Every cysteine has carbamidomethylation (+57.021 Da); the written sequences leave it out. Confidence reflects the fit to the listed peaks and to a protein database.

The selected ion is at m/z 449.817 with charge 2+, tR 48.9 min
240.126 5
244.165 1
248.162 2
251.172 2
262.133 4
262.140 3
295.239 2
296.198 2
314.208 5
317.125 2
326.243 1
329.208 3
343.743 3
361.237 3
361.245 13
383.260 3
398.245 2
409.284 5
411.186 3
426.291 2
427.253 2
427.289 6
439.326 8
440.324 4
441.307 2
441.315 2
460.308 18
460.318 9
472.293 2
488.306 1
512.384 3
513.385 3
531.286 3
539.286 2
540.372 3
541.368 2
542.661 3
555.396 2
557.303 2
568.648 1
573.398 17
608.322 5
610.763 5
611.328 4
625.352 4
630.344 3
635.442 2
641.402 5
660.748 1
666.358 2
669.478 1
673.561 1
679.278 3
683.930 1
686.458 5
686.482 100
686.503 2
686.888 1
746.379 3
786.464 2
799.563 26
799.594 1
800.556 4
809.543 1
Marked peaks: 248.162 y2, 296.198 internal-VLT-H2O, 314.208 internal-VLT, 326.243 b3, 343.743 y6^2, 361.245 y3, 427.289 internal-IVLT, 439.326 b4, 441.307 prec-NH3^2, 460.318 y4, 555.396 y5-H2O, 573.398 y5, 686.482 y6, 799.563 y7
Putative IDs:
1. VILIVLTK	firm, 99%
Molecular formula: C44H83N9O10
Theoretical neutral mass: 897.6263 Da
Backbone bonds with an ion: 6 of 7
Protein's organism: Candidatus Lokiarchaeum

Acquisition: The sample derives from Candidatus Lokiarchaeum ossiferum. Conditions of this sample: material: formaldehyde-crosslinked cell lysate; treatment: IgG beads (control); extract: immunoprecipitation, on-bead digest. Digestion was done with trypsin. Run on timsTOF HT.